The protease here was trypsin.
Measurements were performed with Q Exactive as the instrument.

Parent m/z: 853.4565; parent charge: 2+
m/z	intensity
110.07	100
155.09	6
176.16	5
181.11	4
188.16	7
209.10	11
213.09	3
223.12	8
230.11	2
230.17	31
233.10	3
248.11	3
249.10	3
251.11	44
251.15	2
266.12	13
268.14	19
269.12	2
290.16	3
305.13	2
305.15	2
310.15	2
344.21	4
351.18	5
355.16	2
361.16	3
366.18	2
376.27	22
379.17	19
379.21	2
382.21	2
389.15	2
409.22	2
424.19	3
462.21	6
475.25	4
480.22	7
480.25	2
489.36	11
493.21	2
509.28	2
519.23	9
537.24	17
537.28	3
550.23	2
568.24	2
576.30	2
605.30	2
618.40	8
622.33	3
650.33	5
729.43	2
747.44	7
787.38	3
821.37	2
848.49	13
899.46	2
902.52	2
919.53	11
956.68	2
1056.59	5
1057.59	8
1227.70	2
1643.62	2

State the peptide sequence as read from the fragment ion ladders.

Precursor: m/z 853.4565; charge: 2+; neutral mass: 1704.898 Da.

y ladder (C-terminus first), start = water + proton (19.018):
y1 376.27: +357.25 = K(+229.16)
y2 489.36: +113.09 = L/I
y3 618.40: +129.04 = E
y4 747.44: +129.04 = E
y5 848.49: +101.05 = T
y6 919.53: +71.04 = A
y7 1056.59: +137.06 = H
From the last y ion to the intact peptide (MH+): 649.32 = a gap that this step does not resolve

Starting from a proton (1.007), the b series reads from the N-terminus:
b2 251.11: +250.10 = maybe S + Y; order not shown
b3 379.17: +128.06 = Q
b4 480.22: +101.05 = T
b5 537.24: +57.02 = G
b6 650.33: +113.09 = L/I
b7 787.38: +137.05 = H

The steps fix [250.10 Da]QTGLHATEELK(+229.16), where a mass stands for residues that they leave open. Any L could be I.

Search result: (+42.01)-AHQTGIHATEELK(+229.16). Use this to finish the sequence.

(+42.01)-AH accounts for the 250.10 gap (calc. 250.107).
Calculated mass 1704.900 Da; observed 1704.898 Da.

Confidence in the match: 99%
Interpreted peaks: 376.27 [y1], 489.36 [y2], 618.40 [y3], 747.44 [y4], 848.49 [y5], 919.53 [y6], 1056.59 [y7], 251.11 [b2], 379.17 [b3], 480.22 [b4], 537.24 [b5], 650.33 [b6], 787.38 [b7], 729.43 [y4-H2O], 233.10 [b2-H2O], 361.16 [b3-H2O], 462.21 [b4-H2O], 519.23 [b5-H2O], 223.12 [a2], 351.18 [a3], 622.33 [a6], 181.11 [HA-CO internal], 209.10 [HA internal], 230.11 [QT internal], 251.15 [IH internal], 266.12 [HQ internal], 310.15 [HAT internal], 379.21 [GIHA internal], 409.22 [TGIH internal], 424.19 [HQTG internal], 110.07 [imm. H], 230.17 [cleaved tag]